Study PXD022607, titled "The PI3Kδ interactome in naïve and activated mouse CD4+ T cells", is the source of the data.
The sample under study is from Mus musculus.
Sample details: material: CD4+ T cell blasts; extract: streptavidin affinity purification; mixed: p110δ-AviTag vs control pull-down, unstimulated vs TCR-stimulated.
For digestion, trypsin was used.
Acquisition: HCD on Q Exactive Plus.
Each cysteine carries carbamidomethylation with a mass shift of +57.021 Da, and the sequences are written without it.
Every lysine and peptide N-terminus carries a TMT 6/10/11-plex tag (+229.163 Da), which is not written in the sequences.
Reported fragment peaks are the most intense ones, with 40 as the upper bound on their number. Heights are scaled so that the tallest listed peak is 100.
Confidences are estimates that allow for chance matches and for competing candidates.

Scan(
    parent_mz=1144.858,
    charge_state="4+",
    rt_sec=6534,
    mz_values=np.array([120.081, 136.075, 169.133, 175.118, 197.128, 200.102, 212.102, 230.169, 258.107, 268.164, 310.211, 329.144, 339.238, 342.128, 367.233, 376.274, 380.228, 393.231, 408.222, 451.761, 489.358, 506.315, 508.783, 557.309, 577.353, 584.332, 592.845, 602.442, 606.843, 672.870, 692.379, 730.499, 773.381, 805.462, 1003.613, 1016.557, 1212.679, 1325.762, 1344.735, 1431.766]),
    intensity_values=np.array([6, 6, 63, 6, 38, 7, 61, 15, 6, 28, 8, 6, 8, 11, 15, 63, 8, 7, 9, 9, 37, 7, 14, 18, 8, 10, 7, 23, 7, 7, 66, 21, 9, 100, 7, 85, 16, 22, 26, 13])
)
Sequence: YLADLPNPVIPVAVYNEMM[+15.9949]SLAQELQSPEDCIQLLK
Certainty: 45%
Competing matches: YLADLPNPVIPVAVYNEM[+15.9949]MSLAQELQSPEDCIQLLK, 45%
Protein's organism: Mus musculus
Precursor neutral mass: 4575.403 Da
Ions assigned under the best match:
- 136.075: immonium Y
- 169.133: int PV-CO
- 197.128: int PV
- 200.102: int AQ
- 212.102: int PN
- 230.169: tag ion
- 258.107: int QE
- 268.164: int PVA
- 310.211: int PVI
- 329.144: int AQE
- 342.128: int PED
- 367.233: int PVAV
- 376.274: y1
- 393.231: b1
- 408.222: int PNPV
- 489.358: y2
- 506.315: b2
- 577.353: b3
- 602.442: y3
- 672.870: y9++
- 692.379: b4
- 730.499: y4
- 805.462: b5
- 1003.613: y6
- 1016.557: b7
- 1212.679: b9
- 1325.762: b10
- 1344.735: y9
- 1431.766: y10